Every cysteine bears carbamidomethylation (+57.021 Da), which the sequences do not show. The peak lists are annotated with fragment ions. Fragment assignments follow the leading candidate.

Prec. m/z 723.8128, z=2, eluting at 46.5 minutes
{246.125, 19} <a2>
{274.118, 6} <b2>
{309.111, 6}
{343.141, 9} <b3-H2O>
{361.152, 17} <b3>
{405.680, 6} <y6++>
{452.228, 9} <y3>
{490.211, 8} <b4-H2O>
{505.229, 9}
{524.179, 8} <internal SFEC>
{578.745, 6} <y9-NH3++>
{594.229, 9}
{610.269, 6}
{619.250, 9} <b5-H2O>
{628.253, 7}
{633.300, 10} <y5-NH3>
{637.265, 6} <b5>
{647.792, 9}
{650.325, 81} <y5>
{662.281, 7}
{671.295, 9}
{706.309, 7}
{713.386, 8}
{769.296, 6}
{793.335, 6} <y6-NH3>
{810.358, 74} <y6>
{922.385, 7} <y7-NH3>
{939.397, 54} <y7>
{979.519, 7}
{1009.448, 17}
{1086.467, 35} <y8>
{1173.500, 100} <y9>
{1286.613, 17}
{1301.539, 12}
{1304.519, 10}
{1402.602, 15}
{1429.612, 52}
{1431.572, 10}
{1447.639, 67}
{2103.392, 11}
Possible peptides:
#1 CLSFECPTNYR | 99%
Monoisotopic mass: 1445.6068 Da | Precursor neutral mass: 1445.611 Da

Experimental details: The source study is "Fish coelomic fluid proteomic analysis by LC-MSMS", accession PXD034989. Proteins were digested with trypsin. Note that the instrument was timsTOF Pro.